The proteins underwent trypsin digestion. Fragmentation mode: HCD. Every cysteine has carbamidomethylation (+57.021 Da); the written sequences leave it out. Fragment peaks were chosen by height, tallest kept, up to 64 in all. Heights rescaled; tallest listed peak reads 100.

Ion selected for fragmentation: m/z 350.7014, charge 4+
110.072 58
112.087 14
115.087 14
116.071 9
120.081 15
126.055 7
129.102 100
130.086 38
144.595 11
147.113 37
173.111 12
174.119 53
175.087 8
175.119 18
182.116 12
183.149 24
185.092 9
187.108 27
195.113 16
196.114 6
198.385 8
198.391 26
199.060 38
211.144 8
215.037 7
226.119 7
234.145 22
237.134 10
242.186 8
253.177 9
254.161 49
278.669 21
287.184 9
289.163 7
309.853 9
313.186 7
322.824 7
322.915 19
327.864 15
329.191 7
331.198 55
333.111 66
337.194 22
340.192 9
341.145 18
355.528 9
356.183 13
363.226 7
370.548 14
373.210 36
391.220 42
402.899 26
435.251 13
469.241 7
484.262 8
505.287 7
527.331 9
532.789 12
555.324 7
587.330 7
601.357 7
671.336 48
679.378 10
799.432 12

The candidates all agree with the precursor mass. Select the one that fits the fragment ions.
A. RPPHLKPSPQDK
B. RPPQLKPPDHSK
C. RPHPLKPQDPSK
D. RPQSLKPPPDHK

Candidate C. The b and y ion matches total 5 for A, 3 for B, 11 for C and 3 for D.

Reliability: firm
Annotation: 110.07: H immonium; 112.09: R-NH3 immonium; 129.10: y1-H2O; 130.09: y1-NH3; 147.11: y1; 187.11: b3-H2O 2+; 196.11: b3 2+; 234.15: y2; 237.13: b2-NH3; 254.16: b2; 313.19: y3-H2O; 331.20: y3; 337.19: y9 3+; 341.15: int(PQD); 363.23: a3; 373.21: b3-H2O; 391.22: b3; 469.24: int(KPQD); 505.29: y9 2+; 601.36: b5; 671.34: y6; 679.38: int(PLKPQD); 799.43: y7